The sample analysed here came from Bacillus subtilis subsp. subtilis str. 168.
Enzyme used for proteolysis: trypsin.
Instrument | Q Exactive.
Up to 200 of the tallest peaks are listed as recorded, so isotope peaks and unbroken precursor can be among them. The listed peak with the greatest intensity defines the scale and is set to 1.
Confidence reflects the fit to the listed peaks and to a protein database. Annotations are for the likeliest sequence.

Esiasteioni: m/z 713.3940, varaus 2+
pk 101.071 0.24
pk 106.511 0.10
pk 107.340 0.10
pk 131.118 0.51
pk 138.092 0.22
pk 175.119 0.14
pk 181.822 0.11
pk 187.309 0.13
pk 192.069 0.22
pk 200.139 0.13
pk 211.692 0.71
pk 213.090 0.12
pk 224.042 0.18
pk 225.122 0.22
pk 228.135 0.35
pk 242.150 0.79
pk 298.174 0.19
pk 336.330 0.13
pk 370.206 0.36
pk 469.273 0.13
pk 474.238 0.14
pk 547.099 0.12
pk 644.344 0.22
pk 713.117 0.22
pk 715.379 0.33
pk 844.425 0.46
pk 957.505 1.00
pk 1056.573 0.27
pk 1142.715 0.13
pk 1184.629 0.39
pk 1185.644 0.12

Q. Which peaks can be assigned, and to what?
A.
Imm-Q 101.071
y1 175.119
int QV-CO 200.139
b2-NH3 225.122
int QV 228.135
b2 242.150
b3 370.206
b4 469.273
y4 474.238
y6 644.344
y7 715.379
y8 844.425
y9 957.505
y10 1056.573
y11 1184.629

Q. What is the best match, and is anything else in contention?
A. LQQVIEAAVQNGR
Posterior probability: 99%

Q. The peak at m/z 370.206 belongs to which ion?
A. m/z 370.206 is identified as b3, representing the first 3 residues (LQQ), charge 1+.

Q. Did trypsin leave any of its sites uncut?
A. No site was missed.

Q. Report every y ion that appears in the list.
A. y1, y4, y6, y7, y8, y9, y10 and y11.